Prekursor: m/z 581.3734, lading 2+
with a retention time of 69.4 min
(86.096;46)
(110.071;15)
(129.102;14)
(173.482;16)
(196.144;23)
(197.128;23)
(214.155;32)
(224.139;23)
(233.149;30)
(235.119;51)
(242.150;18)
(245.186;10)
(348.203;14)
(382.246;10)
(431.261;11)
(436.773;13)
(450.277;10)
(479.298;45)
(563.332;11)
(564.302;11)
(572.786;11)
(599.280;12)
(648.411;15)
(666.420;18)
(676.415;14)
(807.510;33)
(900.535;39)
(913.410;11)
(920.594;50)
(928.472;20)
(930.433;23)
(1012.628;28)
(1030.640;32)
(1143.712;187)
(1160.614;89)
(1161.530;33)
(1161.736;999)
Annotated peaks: 86.096 is Imm-L/I | 110.071 is Imm-H | 214.155 is a2+ | 224.139 is b2-H2O+ | 242.150 is b2+ | 245.186 is y2+ | 348.203 is internal IPH | 382.246 is y3+ | 450.277 is b8-H2O++ | 479.298 is y4+ | 666.420 is b6-NH3+ | 807.510 is y7+ | 900.535 is b8-NH3+ | 920.594 is y8+ | 1012.628 is b9-H2O+ | 1030.640 is b9+ | 1161.736 is prec+
Best match: QLISKIPHIL
Match confidence: almost certain, 99%
Chemical formula: C55H96N14O13
Backbone bonds with an ion: 6 of 9
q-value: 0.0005
From protein: Eukaryotic translation initiation factor 5 (EIF5, P55010)
Location: 328-337
Measured neutral mass: 1160.732 Da

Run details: Sampled organism(s): Homo sapiens. Sample details: run type: fraction series; strain: SK-N-MC expressing HLA-A*02:01; material: cells; health: Ewing sarcoma; treatment: untreated; extract: HLA class I peptides (bb7.2 immunoprecipitation); fraction: 9. Protease digestion: not performed. The mass spectrometer used for acquisition was Orbitrap Fusion.